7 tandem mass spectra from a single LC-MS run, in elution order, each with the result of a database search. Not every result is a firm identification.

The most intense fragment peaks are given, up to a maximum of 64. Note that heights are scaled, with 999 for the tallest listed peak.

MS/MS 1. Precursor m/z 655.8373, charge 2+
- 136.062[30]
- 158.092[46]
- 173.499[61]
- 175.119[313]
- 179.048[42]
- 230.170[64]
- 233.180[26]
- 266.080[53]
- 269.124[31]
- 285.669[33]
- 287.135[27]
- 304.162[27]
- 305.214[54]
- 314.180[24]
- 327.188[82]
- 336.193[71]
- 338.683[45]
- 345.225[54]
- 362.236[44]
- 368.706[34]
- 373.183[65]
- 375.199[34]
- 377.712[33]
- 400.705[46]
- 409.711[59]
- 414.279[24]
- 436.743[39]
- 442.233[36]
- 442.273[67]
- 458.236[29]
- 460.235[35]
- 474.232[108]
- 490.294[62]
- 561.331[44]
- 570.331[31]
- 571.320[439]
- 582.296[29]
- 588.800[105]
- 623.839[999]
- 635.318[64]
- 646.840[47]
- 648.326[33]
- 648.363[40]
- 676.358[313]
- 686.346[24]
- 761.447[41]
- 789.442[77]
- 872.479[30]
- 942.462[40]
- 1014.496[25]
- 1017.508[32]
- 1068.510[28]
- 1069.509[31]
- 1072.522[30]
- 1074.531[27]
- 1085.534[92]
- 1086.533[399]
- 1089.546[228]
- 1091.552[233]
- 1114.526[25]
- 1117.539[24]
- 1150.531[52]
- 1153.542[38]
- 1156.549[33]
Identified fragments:
| m/z | ion |
|---|---|
| 158.092 | y_1-NH3 |
| 175.119 | y_1 |
| 287.135 | y_2-NH3 |
| 304.162 | y_2 |
| 305.214 | whole tag |
| 362.236 | b_1 |
| 375.199 | y_3 |
| 458.236 | y_4-CH4SO |
| 490.294 | b_2 |
| 561.331 | b_3 |
| 571.320 | y_5-CH4SO |
| 623.839 | precursor-CH4SO^2 |
| 635.318 | y_5 |
| 648.363 | a_4 |
| 676.358 | b_4 |
| 686.346 | y_6-CH4SO |
| 761.447 | a_5 |
| 789.442 | b_5 |
| 872.479 | b_6-CH4SO |
Best candidate: [TMTpro]-GQADLM[Oxidation]AER, probability 0.99
Precursor error: -1.6 ppm; Bonds covered: 8 of 8; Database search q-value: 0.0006; Species: Rattus norvegicus

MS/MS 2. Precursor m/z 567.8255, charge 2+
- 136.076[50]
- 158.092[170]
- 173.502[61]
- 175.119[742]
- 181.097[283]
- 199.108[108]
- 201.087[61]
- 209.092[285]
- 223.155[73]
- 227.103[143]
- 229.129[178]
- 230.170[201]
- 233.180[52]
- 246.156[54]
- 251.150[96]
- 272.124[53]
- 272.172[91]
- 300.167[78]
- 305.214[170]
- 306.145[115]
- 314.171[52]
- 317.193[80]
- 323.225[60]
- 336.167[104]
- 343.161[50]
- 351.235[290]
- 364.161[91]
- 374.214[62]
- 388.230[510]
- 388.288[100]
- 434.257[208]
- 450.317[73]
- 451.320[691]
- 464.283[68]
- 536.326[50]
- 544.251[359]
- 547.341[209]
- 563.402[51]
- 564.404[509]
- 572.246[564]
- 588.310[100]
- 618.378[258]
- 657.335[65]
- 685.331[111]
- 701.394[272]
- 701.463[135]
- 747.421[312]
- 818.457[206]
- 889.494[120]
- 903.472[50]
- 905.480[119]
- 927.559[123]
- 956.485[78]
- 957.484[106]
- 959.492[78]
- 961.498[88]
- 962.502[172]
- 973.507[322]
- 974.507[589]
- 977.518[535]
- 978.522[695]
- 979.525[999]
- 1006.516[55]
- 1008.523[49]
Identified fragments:
| m/z | ion |
|---|---|
| 158.092 | y_1-NH3 |
| 175.119 | y_1 |
| 229.129 | y_2-NH3 |
| 246.156 | y_2 |
| 272.124 | int AEA |
| 300.167 | y_3-NH3 |
| 305.214 | whole tag |
| 314.171 | int LAE |
| 317.193 | y_3 |
| 343.161 | int AEAA |
| 388.230 | y_4 |
| 434.257 | b_1 |
| 547.341 | b_2 |
| 588.310 | y_6 |
| 618.378 | b_3 |
| 701.394 | y_7 |
| 747.421 | b_4 |
| 818.457 | b_5 |
| 889.494 | b_6 |
Best candidate: [TMTpro]-ELAEAAAR, probability 0.99
Precursor error: -0.1 ppm; Bonds covered: 7 of 7; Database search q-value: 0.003; Species: Rattus norvegicus

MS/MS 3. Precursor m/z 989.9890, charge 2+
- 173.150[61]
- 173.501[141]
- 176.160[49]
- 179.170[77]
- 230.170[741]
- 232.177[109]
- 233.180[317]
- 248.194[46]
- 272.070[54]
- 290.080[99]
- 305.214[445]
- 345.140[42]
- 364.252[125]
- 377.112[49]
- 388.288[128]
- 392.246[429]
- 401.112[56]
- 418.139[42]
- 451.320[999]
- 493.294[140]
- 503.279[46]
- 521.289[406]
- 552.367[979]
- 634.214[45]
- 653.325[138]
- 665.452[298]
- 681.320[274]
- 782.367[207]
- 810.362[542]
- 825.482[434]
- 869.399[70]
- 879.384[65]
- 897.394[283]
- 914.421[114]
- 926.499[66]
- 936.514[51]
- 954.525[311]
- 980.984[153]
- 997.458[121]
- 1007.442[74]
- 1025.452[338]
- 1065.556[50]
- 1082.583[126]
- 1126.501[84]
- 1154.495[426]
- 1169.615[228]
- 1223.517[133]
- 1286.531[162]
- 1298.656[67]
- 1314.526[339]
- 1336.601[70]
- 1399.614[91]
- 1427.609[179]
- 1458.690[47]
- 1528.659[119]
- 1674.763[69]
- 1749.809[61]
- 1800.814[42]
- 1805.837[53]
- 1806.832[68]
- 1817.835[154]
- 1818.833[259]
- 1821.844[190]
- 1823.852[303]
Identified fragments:
| m/z | ion |
|---|---|
| 272.070 | int EC[Carbamidomethyl]-H2O |
| 290.080 | int EC[Carbamidomethyl] |
| 305.214 | whole tag |
| 345.140 | int ESQ |
| 364.252 | a_1 |
| 377.112 | int C[Carbamidomethyl]ES |
| 392.246 | b_1 |
| 418.139 | int QEC[Carbamidomethyl] |
| 451.320 | y_1 |
| 493.294 | a_2 |
| 503.279 | b_2-H2O |
| 521.289 | b_2 |
| 552.367 | y_2 |
| 653.325 | a_3 |
| 665.452 | y_3 |
| 681.320 | b_3 |
| 782.367 | a_4 |
| 810.362 | b_4 |
| 825.482 | y_4 |
| 869.399 | a_5 |
| 879.384 | b_5-H2O |
| 897.394 | b_5 |
| 936.514 | y_5-H2O |
| 954.525 | y_5 |
| 980.984 | precursor-H2O^2 |
| 997.458 | a_6 |
| 1007.442 | b_6-H2O |
| 1025.452 | b_6 |
| 1065.556 | y_6-NH3 |
| 1082.583 | y_6 |
| 1126.501 | a_7 |
| 1154.495 | b_7 |
| 1169.615 | y_7 |
| 1286.531 | a_8 |
| 1298.656 | y_8 |
| 1314.526 | b_8 |
| 1399.614 | a_9 |
| 1427.609 | b_9 |
| 1458.690 | y_9 |
| 1528.659 | b_10 |
Best candidate: [TMTpro]-SEC[Carbamidomethyl]ESQEC[Carbamidomethyl]ITK[TMTpro], probability 0.99
Precursor error: +0.1 ppm; Bonds covered: 10 of 10; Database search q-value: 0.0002

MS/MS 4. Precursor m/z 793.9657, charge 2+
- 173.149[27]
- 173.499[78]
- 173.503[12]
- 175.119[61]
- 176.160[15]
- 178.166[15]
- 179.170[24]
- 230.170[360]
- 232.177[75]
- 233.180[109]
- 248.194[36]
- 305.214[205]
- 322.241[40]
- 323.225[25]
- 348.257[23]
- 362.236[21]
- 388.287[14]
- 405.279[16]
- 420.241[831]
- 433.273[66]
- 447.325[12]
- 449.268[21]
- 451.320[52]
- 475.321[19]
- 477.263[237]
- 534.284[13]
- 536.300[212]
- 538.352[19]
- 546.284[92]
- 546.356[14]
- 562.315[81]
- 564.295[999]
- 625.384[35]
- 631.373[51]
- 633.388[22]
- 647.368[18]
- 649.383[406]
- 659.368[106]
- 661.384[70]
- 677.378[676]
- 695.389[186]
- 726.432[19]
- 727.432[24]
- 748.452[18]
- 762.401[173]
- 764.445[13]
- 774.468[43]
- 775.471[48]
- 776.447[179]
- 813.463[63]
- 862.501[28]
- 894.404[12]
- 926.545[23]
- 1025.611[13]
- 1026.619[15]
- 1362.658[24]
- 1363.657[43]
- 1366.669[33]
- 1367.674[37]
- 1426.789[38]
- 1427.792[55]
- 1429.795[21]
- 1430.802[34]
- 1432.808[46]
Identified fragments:
| m/z | ion |
|---|---|
| 305.214 | whole tag |
| 405.279 | a_1 |
| 433.273 | b_1 |
| 451.320 | y_1 |
| 538.352 | y_2 |
| 562.315 | b_2 |
| 625.384 | y_3 |
| 633.388 | a_3 |
| 661.384 | b_3 |
| 726.432 | y_4 |
| 774.468 | b_4 |
| 813.463 | y_5 |
| 926.545 | y_6 |
| 1025.611 | y_7 |
| 1026.619 | y_7+i |
Best candidate: [TMTpro]-QEVISTSSK[TMTpro], probability 0.90
Precursor error: -0.2 ppm; Bonds covered: 8 of 8; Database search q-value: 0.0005

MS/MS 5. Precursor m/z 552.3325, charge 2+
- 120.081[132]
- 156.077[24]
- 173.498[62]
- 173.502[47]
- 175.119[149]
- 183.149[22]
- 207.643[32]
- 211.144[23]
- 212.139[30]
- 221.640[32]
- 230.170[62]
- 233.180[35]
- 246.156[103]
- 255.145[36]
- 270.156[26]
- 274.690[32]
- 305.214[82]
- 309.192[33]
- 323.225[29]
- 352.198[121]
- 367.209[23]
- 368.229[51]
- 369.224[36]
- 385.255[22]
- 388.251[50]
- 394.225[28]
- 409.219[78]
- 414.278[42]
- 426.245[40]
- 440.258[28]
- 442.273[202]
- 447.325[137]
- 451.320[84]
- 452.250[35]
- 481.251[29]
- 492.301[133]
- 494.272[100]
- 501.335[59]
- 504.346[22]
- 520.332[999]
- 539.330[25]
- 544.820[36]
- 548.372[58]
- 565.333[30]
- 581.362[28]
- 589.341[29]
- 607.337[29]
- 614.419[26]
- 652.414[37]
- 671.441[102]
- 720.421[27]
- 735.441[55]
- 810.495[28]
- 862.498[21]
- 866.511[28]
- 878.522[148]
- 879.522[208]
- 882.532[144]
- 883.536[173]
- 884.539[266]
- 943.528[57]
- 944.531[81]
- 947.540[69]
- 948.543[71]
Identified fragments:
| m/z | ion |
|---|---|
| 175.119 | y_1 |
| 255.145 | y_2-NH3 |
| 305.214 | whole tag |
| 352.198 | y_3-NH3 |
| 369.224 | y_3 |
| 409.219 | y_4-NH3 |
| 426.245 | y_4 |
| 452.250 | b_1 |
| 501.335 | b_2-CH4SO |
| 520.332 | precursor-CH4SO^2 |
| 539.330 | y_5 |
| 565.333 | b_2 |
| 614.419 | b_3-CH4SO |
| 652.414 | y_6 |
| 671.441 | b_4-CH4SO |
| 735.441 | b_4 |
Best candidate: [TMTpro]-M[Oxidation]IIGPPR, probability 0.80; or [TMTpro]-M[Oxidation]LLGPPR, probability 0.10

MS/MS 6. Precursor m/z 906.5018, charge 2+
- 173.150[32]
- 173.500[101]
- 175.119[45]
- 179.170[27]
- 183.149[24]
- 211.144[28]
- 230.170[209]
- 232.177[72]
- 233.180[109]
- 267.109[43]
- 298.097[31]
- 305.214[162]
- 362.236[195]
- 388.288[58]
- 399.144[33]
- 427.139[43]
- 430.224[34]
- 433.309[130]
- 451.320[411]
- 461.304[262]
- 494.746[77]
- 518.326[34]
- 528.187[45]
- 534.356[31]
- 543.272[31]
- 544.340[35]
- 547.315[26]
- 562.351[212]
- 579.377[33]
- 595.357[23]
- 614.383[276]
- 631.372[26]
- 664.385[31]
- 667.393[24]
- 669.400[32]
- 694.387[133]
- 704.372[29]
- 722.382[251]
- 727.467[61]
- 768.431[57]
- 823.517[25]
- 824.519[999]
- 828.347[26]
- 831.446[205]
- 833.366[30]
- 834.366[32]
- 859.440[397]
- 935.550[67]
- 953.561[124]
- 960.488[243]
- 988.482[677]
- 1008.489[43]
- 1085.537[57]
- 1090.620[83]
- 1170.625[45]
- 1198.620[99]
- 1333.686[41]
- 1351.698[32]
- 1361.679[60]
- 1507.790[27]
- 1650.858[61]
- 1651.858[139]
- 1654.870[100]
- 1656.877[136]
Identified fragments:
| m/z | ion |
|---|---|
| 183.149 | int PL-CO |
| 211.144 | int PL |
| 267.109 | int HE |
| 298.097 | int C[Carbamidomethyl]H |
| 305.214 | whole tag |
| 362.236 | b_1 |
| 399.144 | int TC[Carbamidomethyl]H |
| 427.139 | int C[Carbamidomethyl]HE |
| 430.224 | b_5^2 |
| 433.309 | a_2 |
| 451.320 | y_1 |
| 461.304 | b_2 |
| 494.746 | b_6^2 |
| 528.187 | int TC[Carbamidomethyl]HE |
| 534.356 | a_3 |
| 543.272 | b_7^2 |
| 544.340 | b_3-H2O |
| 562.351 | b_3 |
| 614.383 | y_2 |
| 694.387 | a_4 |
| 704.372 | b_4-H2O |
| 722.382 | b_4 |
| 727.467 | y_3 |
| 824.519 | y_4 |
| 831.446 | a_5 |
| 859.440 | b_5 |
| 935.550 | y_5-H2O |
| 953.561 | y_5 |
| 960.488 | a_6 |
| 988.482 | b_6 |
| 1085.537 | b_7 |
| 1090.620 | y_6 |
| 1170.625 | a_8 |
| 1198.620 | b_8 |
| 1333.686 | y_8-H2O |
| 1351.698 | y_8 |
| 1361.679 | b_9 |
Best candidate: [TMTpro]-GVTC[Carbamidomethyl]HEPLYK[TMTpro], probability 0.99
Precursor error: -0.4 ppm; Bonds covered: 9 of 9; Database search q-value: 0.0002; Species: Rattus norvegicus

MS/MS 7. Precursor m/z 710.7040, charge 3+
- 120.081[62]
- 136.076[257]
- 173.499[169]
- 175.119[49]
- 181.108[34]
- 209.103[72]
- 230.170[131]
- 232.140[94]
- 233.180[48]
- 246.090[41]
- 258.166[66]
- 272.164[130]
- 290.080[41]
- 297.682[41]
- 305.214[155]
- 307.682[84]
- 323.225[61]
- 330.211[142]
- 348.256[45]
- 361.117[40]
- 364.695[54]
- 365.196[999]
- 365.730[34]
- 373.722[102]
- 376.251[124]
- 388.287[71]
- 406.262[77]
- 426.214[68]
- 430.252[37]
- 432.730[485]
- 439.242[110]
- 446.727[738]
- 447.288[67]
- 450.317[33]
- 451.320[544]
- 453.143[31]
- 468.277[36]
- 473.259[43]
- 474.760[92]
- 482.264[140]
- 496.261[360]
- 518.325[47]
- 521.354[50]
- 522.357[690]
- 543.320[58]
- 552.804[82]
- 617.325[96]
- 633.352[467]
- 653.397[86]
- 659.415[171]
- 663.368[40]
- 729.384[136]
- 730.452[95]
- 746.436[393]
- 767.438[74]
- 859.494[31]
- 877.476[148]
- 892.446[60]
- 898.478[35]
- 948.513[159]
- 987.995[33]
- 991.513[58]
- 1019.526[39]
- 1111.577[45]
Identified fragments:
| m/z | ion |
|---|---|
| 136.076 | immonium Y |
| 305.214 | whole tag |
| 330.211 | y_3^2 |
| 348.256 | a_1 |
| 361.117 | int C[Carbamidomethyl]EA |
| 365.730 | y_4^2 |
| 376.251 | b_1 |
| 430.252 | y_5^2 |
| 447.288 | b_2 |
| 451.320 | y_1 |
| 453.143 | int YC[Carbamidomethyl]E |
| 518.325 | b_3 |
| 522.357 | y_2 |
| 633.352 | b_4 |
| 659.415 | y_3 |
| 730.452 | y_4 |
| 746.436 | b_5 |
| 859.494 | y_5 |
| 877.476 | b_6 |
| 948.513 | b_7 |
| 1019.526 | y_6 |
| 1111.577 | b_8 |
Best candidate: [TMTpro]-AAADLMAYC[Carbamidomethyl]EAHAK[TMTpro], probability 0.99
Precursor error: +0.3 ppm; Bonds covered: 13 of 13; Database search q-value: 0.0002

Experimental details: Sample: Rattus norvegicus. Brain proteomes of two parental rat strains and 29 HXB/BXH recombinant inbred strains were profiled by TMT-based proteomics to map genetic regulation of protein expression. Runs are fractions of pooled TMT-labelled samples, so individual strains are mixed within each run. Recorded for this sample: material: whole brain. The proteins underwent trypsin digestion. Note that the data were acquired on Orbitrap Fusion with HCD fragmentation.